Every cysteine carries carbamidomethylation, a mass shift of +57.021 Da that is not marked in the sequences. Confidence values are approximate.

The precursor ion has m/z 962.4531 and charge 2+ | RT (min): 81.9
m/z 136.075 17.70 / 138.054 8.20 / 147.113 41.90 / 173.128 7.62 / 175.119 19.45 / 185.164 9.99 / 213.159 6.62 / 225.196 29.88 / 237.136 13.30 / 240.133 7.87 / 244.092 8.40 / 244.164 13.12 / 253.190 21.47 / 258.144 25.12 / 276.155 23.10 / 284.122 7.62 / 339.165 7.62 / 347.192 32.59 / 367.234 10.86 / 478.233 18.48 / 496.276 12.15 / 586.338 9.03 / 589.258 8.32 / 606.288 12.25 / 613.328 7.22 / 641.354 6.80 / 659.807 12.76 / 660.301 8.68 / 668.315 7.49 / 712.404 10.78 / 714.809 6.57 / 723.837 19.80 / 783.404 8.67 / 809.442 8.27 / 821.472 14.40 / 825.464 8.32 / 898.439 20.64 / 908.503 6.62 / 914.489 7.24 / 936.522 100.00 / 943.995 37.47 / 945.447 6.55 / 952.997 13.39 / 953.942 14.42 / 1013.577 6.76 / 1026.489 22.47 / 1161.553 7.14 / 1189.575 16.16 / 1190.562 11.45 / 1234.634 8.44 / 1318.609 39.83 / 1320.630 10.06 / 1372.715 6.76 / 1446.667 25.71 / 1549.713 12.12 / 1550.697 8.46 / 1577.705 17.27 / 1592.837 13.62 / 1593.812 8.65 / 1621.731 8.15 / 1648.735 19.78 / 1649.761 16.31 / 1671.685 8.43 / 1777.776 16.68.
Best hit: [Delta:H(2)C(2)]-ILNEMRDQYEQMAEK - 0.85
Modified residues: an acetaldehyde adduct on the N-terminus
Calculated mass: 1922.8866 Da
Precursor mass error: +2.6 ppm
Matched intensity: 49%
Protein: Keratin, type I cytoskeletal 16 (KRT16, P08779)
Taxon: Homo sapiens
Stretches of unproven order: I1-L2, M5-D7, Q8-Y9
Fragment matches: 136.08 [Y immonium], 147.11 [y1], 225.20 [a2], 244.09 [int(NE)], 253.19 [b2], 258.14 [y2-H2O], 276.16 [y2], 347.19 [y3], 367.23 [b3], 478.23 [y4], 496.28 [b4], 589.26 [y5-NH3], 606.29 [y5], 659.81 [b10^2], 714.81 [y11^2], 723.84 [b11^2], 898.44 [b7], 953.94 [prec-NH3^2], 1189.58 [b9], 1318.61 [b10], 1446.67 [b11], 1549.71 [a12], 1577.71 [b12], 1648.74 [b13], 1777.78 [b14]

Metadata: The sample originates from Homo sapiens. Sample details: material: wound fluid; clinical group: fingertip amputation wound; treatment: silicone finger cap. Protease used: trypsin. For these measurements the instrument was Q Exactive HF.